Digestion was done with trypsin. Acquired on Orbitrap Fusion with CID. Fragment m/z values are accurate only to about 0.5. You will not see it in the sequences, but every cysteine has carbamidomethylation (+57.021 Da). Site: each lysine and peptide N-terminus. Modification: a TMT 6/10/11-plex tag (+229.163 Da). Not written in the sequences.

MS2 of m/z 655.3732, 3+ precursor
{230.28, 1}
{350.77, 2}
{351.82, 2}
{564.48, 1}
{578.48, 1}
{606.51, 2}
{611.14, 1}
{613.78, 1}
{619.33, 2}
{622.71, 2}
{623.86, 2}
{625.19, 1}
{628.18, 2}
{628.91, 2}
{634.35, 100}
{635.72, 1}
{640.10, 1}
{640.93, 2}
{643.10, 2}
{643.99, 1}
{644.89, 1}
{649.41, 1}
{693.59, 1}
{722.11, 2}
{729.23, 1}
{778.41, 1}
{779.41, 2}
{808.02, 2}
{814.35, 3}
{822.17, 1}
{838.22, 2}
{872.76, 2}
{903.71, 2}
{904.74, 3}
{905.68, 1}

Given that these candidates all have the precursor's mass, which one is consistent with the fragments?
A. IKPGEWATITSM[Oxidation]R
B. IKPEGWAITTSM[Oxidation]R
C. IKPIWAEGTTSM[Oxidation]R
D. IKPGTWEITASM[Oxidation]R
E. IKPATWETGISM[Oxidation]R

The answer is E. The number of matched b and y ions is 3 for A, 4 for B, 4 for C, 4 for D and 7 for E.

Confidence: very likely, 90%
Peak assignments: 643.10 = b_7++, 623.86 = y_11-H2O++, 634.35 = b_7-H2O++ or b_7-NH3++